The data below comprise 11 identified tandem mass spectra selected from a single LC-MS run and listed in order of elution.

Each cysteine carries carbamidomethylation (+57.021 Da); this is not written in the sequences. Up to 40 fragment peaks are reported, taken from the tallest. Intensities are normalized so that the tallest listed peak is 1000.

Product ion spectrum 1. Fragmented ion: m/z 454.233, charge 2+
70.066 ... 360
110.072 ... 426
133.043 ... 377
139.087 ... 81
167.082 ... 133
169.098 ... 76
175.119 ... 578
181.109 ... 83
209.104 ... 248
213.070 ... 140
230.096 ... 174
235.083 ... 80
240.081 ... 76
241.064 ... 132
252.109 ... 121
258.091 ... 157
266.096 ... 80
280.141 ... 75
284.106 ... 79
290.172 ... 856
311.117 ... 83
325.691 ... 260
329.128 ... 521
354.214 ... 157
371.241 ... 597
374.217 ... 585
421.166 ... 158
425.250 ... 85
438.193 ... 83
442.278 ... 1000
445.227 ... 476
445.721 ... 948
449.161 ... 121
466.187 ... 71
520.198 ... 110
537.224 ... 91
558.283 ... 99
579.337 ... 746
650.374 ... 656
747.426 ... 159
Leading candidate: CPAHAPVR
P(correct): 99%
Modified residues: only the fixed ones | Cleavages seen: 6 of 7 | Source protein: Plastocyanin-like domain-containing protein (NITINOP_0723, A0A0S4KVS0)
Annotation: y4 442.278, prec-NH3++ 445.721, y5++ 290.172, y5 579.337, y6 650.374, y3 371.241, y7++ 374.217, y1 175.119, b3 329.128, prec-H2O++ 445.227, Imm-H 110.072, a1 133.043, Imm-P 70.066, y6++ 325.691, internal AH 209.104, a2 230.096, y7 747.426, b2 258.091, y3-NH3 354.214, b5 537.224, y4-NH3 425.250, a4 438.193, b3-H2O 311.117, internal AH-CO 181.109, b2-H2O 240.081, internal PA 169.098, internal AHA 280.141, b4 466.187

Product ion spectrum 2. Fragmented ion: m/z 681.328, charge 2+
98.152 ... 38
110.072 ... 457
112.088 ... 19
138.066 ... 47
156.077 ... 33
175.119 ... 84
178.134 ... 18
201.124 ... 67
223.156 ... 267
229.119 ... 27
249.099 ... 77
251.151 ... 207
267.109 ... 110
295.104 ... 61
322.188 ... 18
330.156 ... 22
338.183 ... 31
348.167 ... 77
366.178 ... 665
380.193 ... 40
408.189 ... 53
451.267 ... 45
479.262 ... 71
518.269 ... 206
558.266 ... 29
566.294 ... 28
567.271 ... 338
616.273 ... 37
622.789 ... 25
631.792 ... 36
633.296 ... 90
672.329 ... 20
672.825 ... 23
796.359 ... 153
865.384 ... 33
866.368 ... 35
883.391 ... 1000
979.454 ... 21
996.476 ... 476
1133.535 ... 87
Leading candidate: VEHISYDQTNR
P(correct): 99%
Modified residues: none | Cleavages seen: 8 of 10 | Source protein: Putative Iron(III) dicitrate transport protein FecA (NITINOP_1884, A0A0S4KUJ1)
Annotation: y7 883.391, b3 366.178, y8 996.476, Imm-H 110.072, y9++ 567.271, internal HI-CO 223.156, internal HI 251.151, y4 518.269, y6 796.359, internal EH 267.109, y5 633.296, y9 1133.535, y1 175.119, b3-H2O 348.167, internal EH-H2O 249.099, b4 479.262, a2 201.124, a4 451.267, internal EHI 380.193, y5-NH3 616.273, y10++ 631.792, y7-NH3 866.368, y7-H2O 865.384, a3 338.183, y9-H2O++ 558.266, b5 566.294, b2 229.119, y10-H2O++ 622.789, y8-NH3 979.454, Imm-R-NH3 112.088

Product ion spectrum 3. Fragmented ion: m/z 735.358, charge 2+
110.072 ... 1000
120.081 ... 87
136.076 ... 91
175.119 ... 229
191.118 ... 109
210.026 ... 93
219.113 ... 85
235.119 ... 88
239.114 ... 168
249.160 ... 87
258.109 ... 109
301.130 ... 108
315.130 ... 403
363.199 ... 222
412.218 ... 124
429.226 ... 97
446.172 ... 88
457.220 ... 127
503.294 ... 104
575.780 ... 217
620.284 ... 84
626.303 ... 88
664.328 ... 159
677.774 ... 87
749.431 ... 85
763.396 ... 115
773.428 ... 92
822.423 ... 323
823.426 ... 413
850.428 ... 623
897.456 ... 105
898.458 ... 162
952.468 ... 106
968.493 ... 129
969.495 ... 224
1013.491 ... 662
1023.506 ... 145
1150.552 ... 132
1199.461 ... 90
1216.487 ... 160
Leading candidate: AFTHYSVSVDSTR
P(correct): 99%
Modified residues: none | Cleavages seen: 8 of 12 | Source protein: CRISPR-associated protein Csd2 (NITINOP_2581, A0A0S4KSV4)
Annotation: Imm-H 110.072, y9 1013.491, y8 850.428, y1 175.119, y3 363.199, y10++ 575.780, internal TH 239.114, y6 664.328, y10 1150.552, b4 457.220, y7 763.396, a2 191.118, internal HY 301.130, a4 429.226, Imm-Y 136.076, y11++ 626.303, Imm-F 120.081, b2 219.113, b5 620.284

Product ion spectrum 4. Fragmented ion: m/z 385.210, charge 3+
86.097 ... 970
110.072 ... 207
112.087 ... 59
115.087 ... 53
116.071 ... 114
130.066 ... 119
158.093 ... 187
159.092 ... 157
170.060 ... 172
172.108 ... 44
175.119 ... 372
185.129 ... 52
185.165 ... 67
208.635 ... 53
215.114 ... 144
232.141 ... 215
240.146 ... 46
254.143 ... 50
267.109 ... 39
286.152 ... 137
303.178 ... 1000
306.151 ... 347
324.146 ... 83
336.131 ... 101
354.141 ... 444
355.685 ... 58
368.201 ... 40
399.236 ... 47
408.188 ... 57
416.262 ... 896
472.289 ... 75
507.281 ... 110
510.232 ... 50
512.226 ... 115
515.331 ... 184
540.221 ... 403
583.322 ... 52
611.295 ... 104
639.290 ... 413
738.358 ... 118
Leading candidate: SEHWVVIAGR
P(correct): 99%
Modified residues: none | Cleavages seen: 7 of 9 | Source protein: mannose-1-phosphate guanylyltransferase (cpsB, A0A0S4KVD1)
Annotation: y3 303.178, Imm-L/I 86.097, y4 416.262, b3 354.141, b5 639.290, b4 540.221, y1 175.119, y2 232.141, Imm-H 110.072, y1-NH3 158.093, y5 515.331, Imm-W 159.092, y2-NH3 215.114, y3-NH3 286.152, b6 738.358, a4 512.226, a5 611.295, b3-H2O 336.131, internal HW 324.146, Imm-R-NH3 112.087, y4++ 208.635, internal IA 185.129, y4-NH3 399.236, internal EH 267.109

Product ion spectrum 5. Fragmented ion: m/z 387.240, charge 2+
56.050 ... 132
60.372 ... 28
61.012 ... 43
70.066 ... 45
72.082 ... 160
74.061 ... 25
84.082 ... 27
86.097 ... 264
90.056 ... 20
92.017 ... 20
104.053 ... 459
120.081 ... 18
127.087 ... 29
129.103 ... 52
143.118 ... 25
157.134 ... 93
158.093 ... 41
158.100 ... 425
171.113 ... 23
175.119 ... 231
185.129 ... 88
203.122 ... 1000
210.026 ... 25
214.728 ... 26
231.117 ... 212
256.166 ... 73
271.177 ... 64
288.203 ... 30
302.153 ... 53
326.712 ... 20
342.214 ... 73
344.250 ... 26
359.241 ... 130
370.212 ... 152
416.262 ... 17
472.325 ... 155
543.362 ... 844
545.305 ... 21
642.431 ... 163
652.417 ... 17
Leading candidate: MVAIALR
P(correct): 99%
Modified residues: none | Cleavages seen: 6 of 6 | Source protein: ATP-dependent protease ATPase subunit HslU (hslU, A0A0S4KRS9)
Annotation: a2 203.122, y5 543.362, Imm-M 104.053, Imm-L/I 86.097, y1 175.119, b2 231.117, y6 642.431, Imm-V 72.082, y4 472.325, y3 359.241, internal AI-CO 157.134, internal AI 185.129, y3-NH3 342.214, internal AIA 256.166, y2-NH3 271.177, b3 302.153, y1-NH3 158.093, y2 288.203, internal VA-CO 143.118, internal VA 171.113

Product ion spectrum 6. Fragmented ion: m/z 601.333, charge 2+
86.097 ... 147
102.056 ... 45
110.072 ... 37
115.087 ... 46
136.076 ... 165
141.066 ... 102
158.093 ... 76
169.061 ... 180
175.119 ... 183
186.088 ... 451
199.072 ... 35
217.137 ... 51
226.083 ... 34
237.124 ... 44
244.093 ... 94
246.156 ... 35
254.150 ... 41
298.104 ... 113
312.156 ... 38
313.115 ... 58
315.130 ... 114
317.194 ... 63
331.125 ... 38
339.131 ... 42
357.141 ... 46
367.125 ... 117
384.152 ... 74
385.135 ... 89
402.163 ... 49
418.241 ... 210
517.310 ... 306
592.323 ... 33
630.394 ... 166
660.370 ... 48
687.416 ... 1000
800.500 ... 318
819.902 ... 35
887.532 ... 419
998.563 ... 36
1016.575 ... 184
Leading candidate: ANESLGLVTAAR
P(correct): 99%
Modified residues: none | Cleavages seen: 10 of 11 | Source protein: Lipoprotein (NITINOP_3323, A0A0S4KV72)
Annotation: y7 687.416, b2 186.088, y9 887.532, y8 800.500, y5 517.310, y4 418.241, y10 1016.575, y1 175.119, b2-NH3 169.061, y6 630.394, Imm-L/I 86.097, b3 315.130, b3-NH3 298.104, internal NE 244.093, b4-NH3 385.135, a2 158.093, b4-H2O 384.152, y3 317.194, internal NES-H2O 313.115, b4 402.163, Imm-E 102.056, internal NES 331.125, y10-H2O 998.563, y2 246.156, internal NE-H2O 226.083, prec-H2O++ 592.323

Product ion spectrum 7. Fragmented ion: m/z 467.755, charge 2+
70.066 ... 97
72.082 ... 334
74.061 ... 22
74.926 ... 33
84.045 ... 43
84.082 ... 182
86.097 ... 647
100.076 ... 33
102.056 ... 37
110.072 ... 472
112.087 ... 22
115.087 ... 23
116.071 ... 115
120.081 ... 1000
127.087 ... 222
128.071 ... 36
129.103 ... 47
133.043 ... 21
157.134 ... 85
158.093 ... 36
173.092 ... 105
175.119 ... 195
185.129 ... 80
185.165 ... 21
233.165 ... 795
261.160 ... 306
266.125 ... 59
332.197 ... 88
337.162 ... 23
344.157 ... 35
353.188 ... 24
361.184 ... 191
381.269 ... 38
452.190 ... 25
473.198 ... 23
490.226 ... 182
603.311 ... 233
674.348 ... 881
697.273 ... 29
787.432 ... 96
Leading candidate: FLALEGER
P(correct): 99%
Modified residues: none | Cleavages seen: 6 of 7 | Source protein: Uncharacterized protein (NITINOP_2434, A0A0S4KW47)
Annotation: Imm-F 120.081, y6 674.348, a2 233.165, Imm-L/I 86.097, b2 261.160, y5 603.311, y1 175.119, y3 361.184, y4 490.226, y7 787.432, b3 332.197, internal LA-CO 157.134, internal LA 185.129, Imm-E-H2O 84.045, Imm-E 102.056, y1-NH3 158.093, y3-NH3 344.157, y4-NH3 473.198, Imm-R-NH3 112.087

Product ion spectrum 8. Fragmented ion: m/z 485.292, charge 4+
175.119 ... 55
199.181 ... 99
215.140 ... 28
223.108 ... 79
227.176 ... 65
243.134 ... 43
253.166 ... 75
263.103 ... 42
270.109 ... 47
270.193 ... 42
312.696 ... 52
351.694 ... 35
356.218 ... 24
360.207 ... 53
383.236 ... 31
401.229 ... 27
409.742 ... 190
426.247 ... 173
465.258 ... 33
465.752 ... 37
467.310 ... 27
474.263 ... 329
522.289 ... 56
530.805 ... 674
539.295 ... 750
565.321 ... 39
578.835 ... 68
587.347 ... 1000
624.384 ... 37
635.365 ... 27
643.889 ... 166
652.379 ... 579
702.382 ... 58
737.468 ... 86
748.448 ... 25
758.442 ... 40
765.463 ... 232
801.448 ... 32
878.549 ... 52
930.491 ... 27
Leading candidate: LRPGDIILLEVHRPGPR
P(correct): 99%
Modified residues: none | Cleavages seen: 10 of 16 | Source protein: Serine protease (NITINOP_1488, A0A0S4KRT8)
Annotation: y10++ 587.347, b5 539.295, y9++ 530.805, b6 652.379, y8++ 474.263, b7 765.463, y7++ 409.742, y4 426.247, y11++ 643.889, internal II-CO 199.181, a7 737.468, b2-NH3 253.166, y10-NH3++ 578.835, internal II 227.176, y6-NH3 702.382, y9-NH3++ 522.289, y1 175.119, y6++ 360.207, b8 878.549, internal PGD 270.109, internal LE 243.134, b2 270.193, y5-NH3 565.321, y8-NH3++ 465.752, a6 624.384, y6-NH3++ 351.694, y8-H2O++ 465.258, y7-NH3 801.448, b7++ 383.236, internal LE-CO 215.140, y7-NH3++ 401.229, y8-NH3 930.491, internal LLE 356.218

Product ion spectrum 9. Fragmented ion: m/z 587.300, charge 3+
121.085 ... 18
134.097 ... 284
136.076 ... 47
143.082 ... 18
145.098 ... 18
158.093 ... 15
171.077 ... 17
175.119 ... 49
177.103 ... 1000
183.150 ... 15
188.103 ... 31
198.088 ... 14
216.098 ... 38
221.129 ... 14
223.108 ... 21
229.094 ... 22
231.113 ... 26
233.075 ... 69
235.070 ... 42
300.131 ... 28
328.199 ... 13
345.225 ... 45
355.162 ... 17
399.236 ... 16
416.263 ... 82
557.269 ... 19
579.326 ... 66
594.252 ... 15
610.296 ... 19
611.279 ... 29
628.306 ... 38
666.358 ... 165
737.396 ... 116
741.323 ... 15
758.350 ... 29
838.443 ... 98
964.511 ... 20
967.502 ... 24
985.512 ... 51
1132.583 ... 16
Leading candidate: NTLNNAFFTASYAGLR
P(correct): 99%
Modified residues: none | Cleavages seen: 11 of 15 | Source protein: Short chain amide porin (NITINOP_2921, A0A0S4KUZ2)
Annotation: y6 666.358, y7 737.396, y8 838.443, y4 416.263, y5 579.326, y9 985.512, y1 175.119, Imm-Y 136.076, y3 345.225, b6 628.306, b2 216.098, a2 188.103, b6-NH3 611.279, b7-NH3 758.350, internal NNA 300.131, y9-H2O 967.502, b6-H2O 610.296, b5 557.269, y10 1132.583, y4-NH3 399.236, y1-NH3 158.093, b2-H2O 198.088, y3-NH3 328.199

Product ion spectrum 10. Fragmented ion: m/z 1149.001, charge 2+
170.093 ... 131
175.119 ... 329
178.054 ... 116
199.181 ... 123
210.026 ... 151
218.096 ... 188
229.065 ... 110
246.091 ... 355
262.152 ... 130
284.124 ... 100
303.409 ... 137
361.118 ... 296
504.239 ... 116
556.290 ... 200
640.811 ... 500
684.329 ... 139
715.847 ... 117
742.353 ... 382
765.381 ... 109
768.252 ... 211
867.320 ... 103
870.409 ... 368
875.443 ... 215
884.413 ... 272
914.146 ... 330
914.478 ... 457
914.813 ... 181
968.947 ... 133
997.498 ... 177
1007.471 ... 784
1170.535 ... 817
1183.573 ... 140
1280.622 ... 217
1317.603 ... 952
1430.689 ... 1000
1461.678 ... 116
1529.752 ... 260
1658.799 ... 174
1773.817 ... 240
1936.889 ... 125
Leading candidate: NMDYDEVLFYHQGEFFSR
P(correct): 99%
Modified residues: none | Cleavages seen: 14 of 17 | Source protein: Putative dioxygenase VC_1345 (NITINOP_0952, A0A0S4KNI7)
Annotation: y11 1430.689, y10 1317.603, y9 1170.535, y8 1007.471, y6 742.353, y7 870.409, b2 246.091, y1 175.119, b3 361.118, y12 1529.752, y14 1773.817, b6 768.252, y4 556.290, a2 218.096, y13 1658.799, y15++ 968.947, y2 262.152, y15 1936.889, y11++ 715.847, b2-NH3 229.065, y12++ 765.381, b7 867.320

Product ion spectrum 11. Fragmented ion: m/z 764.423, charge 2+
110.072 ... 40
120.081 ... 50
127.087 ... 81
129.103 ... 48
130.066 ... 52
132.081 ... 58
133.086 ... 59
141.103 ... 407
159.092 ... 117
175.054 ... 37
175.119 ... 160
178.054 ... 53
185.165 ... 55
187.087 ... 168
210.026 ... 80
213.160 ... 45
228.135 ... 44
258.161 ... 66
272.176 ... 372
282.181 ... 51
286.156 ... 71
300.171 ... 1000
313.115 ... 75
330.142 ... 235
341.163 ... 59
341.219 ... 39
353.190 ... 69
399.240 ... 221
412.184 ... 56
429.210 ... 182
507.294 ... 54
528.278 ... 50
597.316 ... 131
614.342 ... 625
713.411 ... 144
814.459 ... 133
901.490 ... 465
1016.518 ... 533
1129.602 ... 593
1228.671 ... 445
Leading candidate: LWVLDSTVPGWVR
P(correct): 99%
Modified residues: none | Cleavages seen: 8 of 12 | Source protein: Glucose-6-phosphate isomerase (NITINOP_0912, A0A0S4KQ44)
Annotation: b2 300.171, y5 614.342, y10 1129.602, y9 1016.518, y8 901.490, y11 1228.671, a2 272.176, b3 399.240, y1 175.119, y6 713.411, y7 814.459, y5-NH3 597.316, Imm-W 159.092, internal WV 286.156, internal WV-CO 258.161, internal PGW 341.163, internal VL-CO 185.165, internal VL 213.160

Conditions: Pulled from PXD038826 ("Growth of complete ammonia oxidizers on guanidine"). Origin (species): Candidatus Nitrospira inopinata. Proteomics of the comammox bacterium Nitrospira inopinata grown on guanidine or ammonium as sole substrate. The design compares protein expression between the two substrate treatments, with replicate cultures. Peptides were generated by digestion with trypsin. Instrument used: Q Exactive HF. Fragmentation used: HCD.